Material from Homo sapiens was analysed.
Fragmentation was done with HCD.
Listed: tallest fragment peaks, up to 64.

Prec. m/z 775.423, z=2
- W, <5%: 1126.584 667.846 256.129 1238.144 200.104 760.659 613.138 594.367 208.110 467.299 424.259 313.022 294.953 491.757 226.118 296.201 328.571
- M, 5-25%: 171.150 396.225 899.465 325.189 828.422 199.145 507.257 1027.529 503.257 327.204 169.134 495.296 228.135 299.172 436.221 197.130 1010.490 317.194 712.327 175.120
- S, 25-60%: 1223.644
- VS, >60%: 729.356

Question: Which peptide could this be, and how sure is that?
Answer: VVQPVQAVPEGEAAR
Posterior probability: 99%

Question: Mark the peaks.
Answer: 175.120 [y1+]; 317.194 [y3+]; 503.257 [y5+]; 729.356 [y7+]; 828.422 [y8+]; 899.465 [y9+]; 1027.529 [y10+]; 1126.584 [y11+]; 1223.644 [y12+]; 199.145 [b2+]; 327.204 [b3+]; 424.259 [b4+]; 712.327 [y7-NH3+]; 1010.490 [y10-NH3+]; 667.846 [y13-NH3++]; 171.150 [a2+]; 169.134 [int PV-CO]; 197.130 [int PV]; 200.104 [int QA]; 226.118 [int QP]; 228.135 [int VQ]; 299.172 [int VQA]; 325.189 [int VQP]; 396.225 [int PVQA]; 495.296 [int PVQAV]

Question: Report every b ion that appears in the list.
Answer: b2, b3 and b4.

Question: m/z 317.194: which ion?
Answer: m/z 317.194 is y3+: the last 3 residues (AAR), charge 1+.

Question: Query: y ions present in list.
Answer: y1, y3, y5, y7, y8, y9, y10, y11 and y12.